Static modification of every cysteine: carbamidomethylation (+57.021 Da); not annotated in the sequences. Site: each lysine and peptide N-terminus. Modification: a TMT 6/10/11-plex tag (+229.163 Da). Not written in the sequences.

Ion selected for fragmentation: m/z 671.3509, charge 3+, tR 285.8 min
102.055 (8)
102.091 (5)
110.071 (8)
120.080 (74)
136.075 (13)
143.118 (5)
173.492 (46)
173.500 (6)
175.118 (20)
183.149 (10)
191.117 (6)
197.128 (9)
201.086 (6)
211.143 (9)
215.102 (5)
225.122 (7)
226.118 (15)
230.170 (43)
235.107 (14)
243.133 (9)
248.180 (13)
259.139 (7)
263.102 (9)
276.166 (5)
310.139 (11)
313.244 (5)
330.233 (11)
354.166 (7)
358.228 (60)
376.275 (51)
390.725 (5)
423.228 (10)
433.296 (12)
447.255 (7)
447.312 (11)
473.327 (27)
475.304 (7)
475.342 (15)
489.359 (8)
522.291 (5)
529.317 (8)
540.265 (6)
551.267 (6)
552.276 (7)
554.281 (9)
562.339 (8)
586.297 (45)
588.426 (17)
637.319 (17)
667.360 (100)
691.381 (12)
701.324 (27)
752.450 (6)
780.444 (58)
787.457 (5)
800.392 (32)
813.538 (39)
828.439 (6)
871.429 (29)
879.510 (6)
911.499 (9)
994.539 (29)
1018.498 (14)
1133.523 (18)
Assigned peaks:
120.080 immonium F
136.075 immonium Y
175.118 y1
215.102 internal VD
230.170 cleaved tag
235.107 internal DF-CO
259.139 y2-NH3
263.102 internal DF
276.166 y2
310.139 internal PPD
330.233 a1
358.228 b1
522.291 internal PPDLV
540.265 internal PDLVD
552.276 y14^3+
586.297 y4
637.319 internal PPDLVD
667.360 b4
701.324 y5
752.450 a5
780.444 b5
800.392 y6
871.429 y7
879.510 b6
994.539 b7
1018.498 y8
1133.523 y9
Top hit: QPPDLVDFAVDYFTR [99%]
Theoretical neutral mass: 2011.0254 Da
Bonds covered: 11 of 14
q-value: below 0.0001
Observed mass: 2011.031 Da
Order not shown by the fragments: P2-D4, Y12-F13

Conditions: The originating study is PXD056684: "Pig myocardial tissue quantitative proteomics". Taxon: Sus scrofa domesticus. Myocardial proteins were digested with trypsin on 30K filters and labelled with TMT10plex. Peptides were separated on a 50 cm C18 nano-column with a 300 min gradient and analysed on an Orbitrap Fusion by DDA with HCD fragmentation. Sample conditions: strain: Large White; material: myocardial tissue. The digestion used trypsin. The measurements used Orbitrap Fusion as the mass spectrometer and HCD for fragmentation.